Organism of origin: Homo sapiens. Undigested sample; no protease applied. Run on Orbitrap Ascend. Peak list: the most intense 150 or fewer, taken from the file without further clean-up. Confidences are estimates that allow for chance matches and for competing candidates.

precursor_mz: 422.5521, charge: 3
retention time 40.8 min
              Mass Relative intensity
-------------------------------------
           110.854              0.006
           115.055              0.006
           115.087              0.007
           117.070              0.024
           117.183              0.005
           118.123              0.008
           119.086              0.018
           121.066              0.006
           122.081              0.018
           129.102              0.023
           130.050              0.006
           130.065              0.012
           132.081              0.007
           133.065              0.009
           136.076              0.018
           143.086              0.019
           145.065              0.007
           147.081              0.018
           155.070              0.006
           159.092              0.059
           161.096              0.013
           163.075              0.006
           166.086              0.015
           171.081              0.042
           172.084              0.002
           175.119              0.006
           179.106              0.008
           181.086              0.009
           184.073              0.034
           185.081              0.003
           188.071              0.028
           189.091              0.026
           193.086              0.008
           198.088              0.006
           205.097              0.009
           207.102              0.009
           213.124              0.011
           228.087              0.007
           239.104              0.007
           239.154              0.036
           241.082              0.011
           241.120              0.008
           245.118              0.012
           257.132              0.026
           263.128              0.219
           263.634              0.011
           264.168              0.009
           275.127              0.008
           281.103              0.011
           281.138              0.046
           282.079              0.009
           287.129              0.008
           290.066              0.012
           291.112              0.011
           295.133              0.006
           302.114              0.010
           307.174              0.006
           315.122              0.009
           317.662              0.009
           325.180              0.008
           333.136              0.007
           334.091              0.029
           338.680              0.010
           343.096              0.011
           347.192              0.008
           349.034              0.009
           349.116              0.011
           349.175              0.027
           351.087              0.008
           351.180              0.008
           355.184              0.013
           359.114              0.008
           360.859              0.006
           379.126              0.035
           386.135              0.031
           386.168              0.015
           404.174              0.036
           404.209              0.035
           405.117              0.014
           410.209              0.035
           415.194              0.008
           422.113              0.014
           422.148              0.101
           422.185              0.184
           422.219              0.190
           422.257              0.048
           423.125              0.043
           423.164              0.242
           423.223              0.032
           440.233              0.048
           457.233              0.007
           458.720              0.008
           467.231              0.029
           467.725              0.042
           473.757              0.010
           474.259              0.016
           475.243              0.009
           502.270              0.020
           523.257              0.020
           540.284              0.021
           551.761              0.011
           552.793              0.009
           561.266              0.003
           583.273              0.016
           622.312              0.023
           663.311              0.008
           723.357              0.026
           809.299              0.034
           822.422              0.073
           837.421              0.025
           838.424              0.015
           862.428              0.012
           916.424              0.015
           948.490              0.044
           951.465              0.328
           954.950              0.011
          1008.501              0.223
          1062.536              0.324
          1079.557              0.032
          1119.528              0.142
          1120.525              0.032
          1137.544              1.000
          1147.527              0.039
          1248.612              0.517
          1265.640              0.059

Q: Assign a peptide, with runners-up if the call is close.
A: KEERTFRNW [very strong, 99%]

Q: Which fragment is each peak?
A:
mz,ion
159.09,imm(W)
205.10,y1
241.12,b2-NH3
263.63,b4-NH3++
302.11,y2-NH3
415.19,EER internal
440.23,y6++
457.23,y3-H2O
474.26,b7++
475.24,y3
622.31,y4
723.36,y5
862.43,y6-NH3
1008.50,y7
1119.53,y8-H2O
1120.53,y8-H2O isotope
1137.54,y8
1265.64,p

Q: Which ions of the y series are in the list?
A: y1, y3, y4, y5, y6, y7 and y8.

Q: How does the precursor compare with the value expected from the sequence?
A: The theoretical value, m/z 422.5510, yields a relative error of +2.5 ppm.

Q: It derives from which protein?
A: Plastin-1 (PLS1, Q14651), residues 396 to 404.